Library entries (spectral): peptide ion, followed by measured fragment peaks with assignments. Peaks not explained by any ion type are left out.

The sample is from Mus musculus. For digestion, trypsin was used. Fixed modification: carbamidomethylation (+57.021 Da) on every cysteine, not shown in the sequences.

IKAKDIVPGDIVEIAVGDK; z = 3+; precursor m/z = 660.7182
129.102   1.000 <y1-H2O>
130.086   0.138 <y1-NH3>
147.113   0.218 <y1>
270.109   0.459 <int. PGD>
319.162   0.250 <y3>
383.191   0.167 <int. PGDI>
418.229   0.210 <y4>
489.268   0.306 <y5>
519.307   0.140 <b10 2+>
602.356   0.270 <y6>
606.829   0.317 <y12 2+>
731.394   0.482 <y7>
768.495   0.549 <b7>
812.462   0.146 <y8-H2O>
830.461   0.564 <y8>
1037.594   0.163 <b10>
1115.593   0.153 <y11>
1212.649   0.242 <y12>
Estimated confidence: high